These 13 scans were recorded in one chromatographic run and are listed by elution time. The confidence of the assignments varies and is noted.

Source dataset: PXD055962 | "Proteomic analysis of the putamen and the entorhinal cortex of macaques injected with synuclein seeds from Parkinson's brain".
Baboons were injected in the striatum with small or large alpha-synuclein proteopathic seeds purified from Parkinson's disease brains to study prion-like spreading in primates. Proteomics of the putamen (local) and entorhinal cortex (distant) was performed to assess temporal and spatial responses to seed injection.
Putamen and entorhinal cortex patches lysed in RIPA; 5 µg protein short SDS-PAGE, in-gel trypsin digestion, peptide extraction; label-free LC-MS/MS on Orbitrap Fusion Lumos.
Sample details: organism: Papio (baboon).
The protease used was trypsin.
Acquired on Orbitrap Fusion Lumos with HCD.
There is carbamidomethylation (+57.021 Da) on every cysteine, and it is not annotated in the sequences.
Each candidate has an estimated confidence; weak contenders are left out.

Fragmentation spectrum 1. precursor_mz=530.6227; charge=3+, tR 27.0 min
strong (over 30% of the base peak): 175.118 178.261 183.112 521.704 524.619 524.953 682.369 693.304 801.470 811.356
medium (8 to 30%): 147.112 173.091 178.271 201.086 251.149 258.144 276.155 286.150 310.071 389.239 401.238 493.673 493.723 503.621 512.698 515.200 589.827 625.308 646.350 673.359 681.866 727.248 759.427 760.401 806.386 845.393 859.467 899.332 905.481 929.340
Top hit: QVANM[+15.9949]TKPTTIIEK
Confidence: high, 90%
Error: -2.0 ppm | Matched intensity: 38% | Bonds covered: 6 of 13 | Protein: Fatty acid binding protein 3 (FABP3, A0A096N101) | Precursor neutral mass: 1588.846 Da
Explained peaks: 147.112 = y1+ | 258.144 = y2-H2O+ | 276.155 = y2+ | 389.239 = y3+ | 401.238 = y7++ | 524.619 = precursor-H2O+++ | 524.953 = precursor-H2O+++ M+1 | 646.350 = y11++ | 673.359 = y12-NH3++ | 681.866 = y12++ | 682.369 = y12++ M+1 | 801.470 = y7+

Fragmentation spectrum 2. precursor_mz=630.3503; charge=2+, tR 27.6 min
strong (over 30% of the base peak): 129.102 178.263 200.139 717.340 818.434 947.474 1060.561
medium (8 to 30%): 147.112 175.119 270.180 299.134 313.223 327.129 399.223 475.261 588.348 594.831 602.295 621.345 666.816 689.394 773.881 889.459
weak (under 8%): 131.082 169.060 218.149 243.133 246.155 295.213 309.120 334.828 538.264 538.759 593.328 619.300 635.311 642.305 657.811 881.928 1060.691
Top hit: AKLEETITQAR
Confidence: very high, 99%
Error: -1.6 ppm | Matched intensity: 50% | Bonds covered: 9 of 10 | Protein: Calcium voltage-gated channel auxiliary subunit alpha2delta 1 (CACNA2D1, A0A8I5NNI7) | Precursor neutral mass: 1258.686 Da
Explained peaks: 175.119 = y1+ | 200.139 = b2+ | 243.133 = LE internal | 246.155 = y2+ | 295.213 = b3-H2O+ | 313.223 = b3+ | 475.261 = y4+ | 588.348 = y5+ | 594.831 = y10++ | 621.345 = precursor-H2O++ | 689.394 = y6+ | 818.434 = y7+ | 947.474 = y8+ | 1060.561 = y9+

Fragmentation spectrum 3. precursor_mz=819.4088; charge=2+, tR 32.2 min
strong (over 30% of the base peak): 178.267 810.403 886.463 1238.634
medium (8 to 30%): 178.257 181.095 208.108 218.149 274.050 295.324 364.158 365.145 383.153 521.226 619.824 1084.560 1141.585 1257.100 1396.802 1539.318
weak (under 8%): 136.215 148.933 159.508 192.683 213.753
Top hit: QPSSPGPTPQNLSEAK
Confidence: high, 90%
Error: -1.6 ppm | Matched intensity: 49% | Bonds covered: 5 of 15 | Protein: Alpha-1-syntrophin (CDK5RAP1, A0A8I5N6C2) | Precursor neutral mass: 1636.803 Da
Explained peaks: 208.108 = b2-H2O+ | 218.149 = y2+ | 383.153 = b4-NH3+ | 619.824 = y12++ | 810.403 = precursor-H2O++ | 886.463 = y8+ | 1084.560 = y10+ | 1141.585 = y11+ | 1238.634 = y12+

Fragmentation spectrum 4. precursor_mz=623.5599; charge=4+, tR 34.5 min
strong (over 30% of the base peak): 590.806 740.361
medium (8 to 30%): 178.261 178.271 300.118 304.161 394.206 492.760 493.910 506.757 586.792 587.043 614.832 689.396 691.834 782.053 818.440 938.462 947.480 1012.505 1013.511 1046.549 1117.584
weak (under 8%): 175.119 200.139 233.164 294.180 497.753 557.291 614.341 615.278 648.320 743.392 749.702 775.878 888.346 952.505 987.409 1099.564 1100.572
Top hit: FPDQKPEVAPSDPGTAAPPREER
Confidence: high, 90%
Error: -1.4 ppm | Matched intensity: 59% | Bonds covered: 10 of 22 | Protein: Rabphilin-3A (RPH3A, A0A096MUB6) | Precursor neutral mass: 2490.210 Da
Explained peaks: 175.119 = y1+ | 300.118 = PSD internal | 304.161 = y2+ | 394.206 = y11+++ | 493.910 = y14+++ | 497.753 = b9-H2O++ | 506.757 = b9++ | 586.792 = y22++++ | 587.043 = y22++++ M+1 | 590.806 = y11++ | 648.320 = y12++ | 691.834 = y13++ | 740.361 = y14++ | 749.702 = y21+++ | 775.878 = y15++ | 782.053 = y22+++ | 938.462 = y18++ | 1012.505 = b9+ | 1013.511 = b9+ M+1
Further peaks fit a co-eluting peptide: KAVEEPLNAFK, charge 2, m/z 623.34; its peaks: 200.139 = b2+ | 294.180 = y2+ | 557.291 = b5+ | 689.396 = y6+ | 818.440 = y7+ | 947.480 = y8+ | 952.505 = b9+ | 1046.549 = y9+ | 1117.584 = y10+

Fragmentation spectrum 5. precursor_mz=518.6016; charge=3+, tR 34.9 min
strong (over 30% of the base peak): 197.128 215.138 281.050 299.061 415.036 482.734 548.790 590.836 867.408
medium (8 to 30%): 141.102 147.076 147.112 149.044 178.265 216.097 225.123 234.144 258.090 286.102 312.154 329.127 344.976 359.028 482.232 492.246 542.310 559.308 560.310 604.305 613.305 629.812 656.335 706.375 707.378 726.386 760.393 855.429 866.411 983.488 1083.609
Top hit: ELSQLQELSNHQK
Confidence: very high, 99%
Error: -1.0 ppm | Matched intensity: 22% | Bonds covered: 7 of 12 | Protein: Kinesin-like protein (KIF5C, A0A096NSN1) | Precursor neutral mass: 1552.783 Da
Explained peaks: 147.112 = y1+ | 215.138 = a2+ | 225.123 = b2-H2O+ | 312.154 = b3-H2O+ | 492.246 = y8++ | 548.790 = y9++ | 604.305 = y10-NH3++ | 613.305 = y5+ | 656.335 = y11++ | 726.386 = y6+ | 855.429 = y7+ | 983.488 = y8+

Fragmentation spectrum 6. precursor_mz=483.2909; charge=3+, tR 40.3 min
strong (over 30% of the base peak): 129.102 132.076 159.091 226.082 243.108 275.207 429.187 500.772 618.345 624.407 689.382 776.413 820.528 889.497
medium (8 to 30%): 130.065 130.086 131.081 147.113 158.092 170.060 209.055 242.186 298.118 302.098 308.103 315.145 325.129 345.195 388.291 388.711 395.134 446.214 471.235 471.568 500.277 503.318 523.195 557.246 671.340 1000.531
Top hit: NASNLKPVPLIGPK
Confidence: low, 60%
Precursor neutral mass: 1446.851 Da
Explained peaks: 129.102 = y1-H2O+ | 130.086 = y1-NH3+ | 147.113 = y1+ | 158.092 = a2+ | 624.407 = y6+ | 820.528 = y8+
Further peaks fit a co-eluting peptide: NQWQLSADDLKK, charge 3, m/z 482.58; its peaks: 243.108 = b2+ | 275.207 = y2+ | 388.291 = y3+ | 429.187 = b3+ | 503.318 = y4+ | 557.246 = b4+ | 618.345 = y5+ | 689.382 = y6+ | 776.413 = y7+ | 889.497 = y8+

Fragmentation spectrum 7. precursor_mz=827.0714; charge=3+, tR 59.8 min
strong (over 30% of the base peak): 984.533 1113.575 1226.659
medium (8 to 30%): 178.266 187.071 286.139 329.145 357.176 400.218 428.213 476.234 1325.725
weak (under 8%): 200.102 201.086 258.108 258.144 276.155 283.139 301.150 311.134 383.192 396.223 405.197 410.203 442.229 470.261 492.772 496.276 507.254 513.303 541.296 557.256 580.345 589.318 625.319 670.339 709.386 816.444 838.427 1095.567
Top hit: LQEAVEANLGTAM[+15.9949]TYTLFEYAK
Confidence: low, 60%
Precursor neutral mass: 2478.192 Da
Explained peaks: 442.229 = b4+ | 513.303 = a5+ | 541.296 = b5+ | 670.339 = b6+
Further peaks fit a co-eluting peptide: AAGEVLEPANLLAEEK, charge 2, m/z 827.44; its peaks: 200.102 = b3+ | 276.155 = y2+ | 329.145 = b4+ | 405.197 = y3+ | 428.213 = b5+ | 476.234 = y4+ | 589.318 = y5+ | 816.444 = y7+ | 838.427 = b9+ | 984.533 = y9+ | 1113.575 = y10+ | 1226.659 = y11+ | 1325.725 = y12+

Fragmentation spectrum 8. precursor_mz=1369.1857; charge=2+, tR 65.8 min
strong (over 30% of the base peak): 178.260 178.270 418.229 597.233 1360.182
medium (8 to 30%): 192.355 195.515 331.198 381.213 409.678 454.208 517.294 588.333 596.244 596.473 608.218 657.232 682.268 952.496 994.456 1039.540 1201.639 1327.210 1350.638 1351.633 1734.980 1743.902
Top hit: QPSWDPSPVSSTVPAPSSLSAAAVSPSK
Confidence: low, 60%
Precursor neutral mass: 2736.357 Da
Explained peaks: 331.198 = y3+ | 381.213 = PSPV internal | 418.229 = y4+ | 517.294 = y5+ | 588.333 = y6+ | 596.244 = b5-H2O+ | 597.233 = b5-NH3+ | 994.456 = b9+ | 1201.639 = y13+ | 1350.638 = b13-H2O+ | 1351.633 = b13-H2O+ M+1 | 1360.182 = precursor-H2O++ | 1743.902 = y19+

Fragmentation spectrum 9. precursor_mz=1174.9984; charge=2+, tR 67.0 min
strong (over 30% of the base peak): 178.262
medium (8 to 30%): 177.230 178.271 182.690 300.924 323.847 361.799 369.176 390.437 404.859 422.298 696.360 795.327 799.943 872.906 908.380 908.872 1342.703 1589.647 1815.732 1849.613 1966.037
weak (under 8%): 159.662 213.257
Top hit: DLTGFPEPLNDQDDEDCVNR
Confidence: low, 60%
Precursor neutral mass: 2347.982 Da
Explained peaks: 369.176 = b4-H2O+ | 795.327 = y13++ | 908.380 = y15++ | 1589.647 = y13+ | 1815.732 = y15+

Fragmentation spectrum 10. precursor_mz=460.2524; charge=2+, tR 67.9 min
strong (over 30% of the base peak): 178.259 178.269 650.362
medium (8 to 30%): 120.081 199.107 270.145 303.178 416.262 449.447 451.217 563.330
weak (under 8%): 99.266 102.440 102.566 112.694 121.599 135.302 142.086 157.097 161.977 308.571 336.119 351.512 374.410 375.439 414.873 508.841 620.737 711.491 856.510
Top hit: [+42.0106]-LGGAYLAGR
Confidence: high, 90%
Error: -2.2 ppm | Matched intensity: 21% | Bonds covered: 3 of 8 | Protein: Caveolin (CAV3, A0A8I5NF90) | Precursor neutral mass: 918.490 Da
Explained peaks: 270.145 = b3+ | 303.178 = y3+ | 416.262 = y4+ | 650.362 = y6+

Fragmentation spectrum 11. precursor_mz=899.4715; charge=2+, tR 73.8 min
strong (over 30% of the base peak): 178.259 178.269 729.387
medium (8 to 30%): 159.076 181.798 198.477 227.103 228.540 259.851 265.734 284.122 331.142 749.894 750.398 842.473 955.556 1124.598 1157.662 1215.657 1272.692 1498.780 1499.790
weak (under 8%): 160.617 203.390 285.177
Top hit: DALPEGPYLLPSGALER
Confidence: high, 90%
Error: -1.3 ppm | Matched intensity: 38% | Bonds covered: 6 of 16 | Protein: Seizure 6-like protein (SEZ6L, A0A2I3NC83) | Precursor neutral mass: 1796.928 Da
Explained peaks: 159.076 = a2+ | 284.122 = PEG internal | 729.387 = y7+ | 749.894 = y14++ | 750.398 = y14++ M+1 | 842.473 = y8+ | 955.556 = y9+ | 1215.657 = y11+ | 1272.692 = y12+ | 1498.780 = y14+

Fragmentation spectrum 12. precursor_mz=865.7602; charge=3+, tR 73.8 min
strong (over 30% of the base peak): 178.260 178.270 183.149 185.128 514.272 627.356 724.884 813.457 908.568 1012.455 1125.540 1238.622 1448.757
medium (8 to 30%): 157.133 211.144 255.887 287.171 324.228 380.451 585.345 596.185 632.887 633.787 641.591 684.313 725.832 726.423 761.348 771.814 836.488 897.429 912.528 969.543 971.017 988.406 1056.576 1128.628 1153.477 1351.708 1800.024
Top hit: ASGVCIDSESFLTTASGVSVLPQNR
Confidence: high, 90%
Error: -2.3 ppm | Matched intensity: 25% | Bonds covered: 8 of 24 | Precursor neutral mass: 2594.259 Da
Explained peaks: 514.272 = y4+ | 627.356 = y5+ | 726.423 = y6+ | 813.457 = y7+ | 912.528 = y8+ | 969.543 = y9+ | 988.406 = b10-H2O+ | 1056.576 = y10+ | 1153.477 = b11+
Further peaks fit a co-eluting peptide: AIVPILLDANVSTYDK, charge 2, m/z 866.48; its peaks: 185.128 = b2+ | 897.429 = y8+ | 1012.455 = y9+ | 1125.540 = y10+ | 1238.622 = y11+ | 1351.708 = y12+ | 1448.757 = y13+

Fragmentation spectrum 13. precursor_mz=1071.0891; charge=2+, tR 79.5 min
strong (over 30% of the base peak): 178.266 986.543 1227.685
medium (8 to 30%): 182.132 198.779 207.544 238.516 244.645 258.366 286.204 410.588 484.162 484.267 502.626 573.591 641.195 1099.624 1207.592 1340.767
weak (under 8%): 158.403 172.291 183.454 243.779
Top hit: TLSLSGNQLGALPLQLCSLR
Confidence: low, 60%
Precursor neutral mass: 2140.164 Da
Explained peaks: 484.267 = b5-H2O+ | 986.543 = y8+ | 1099.624 = y9+ | 1227.685 = y11+ | 1340.767 = y12+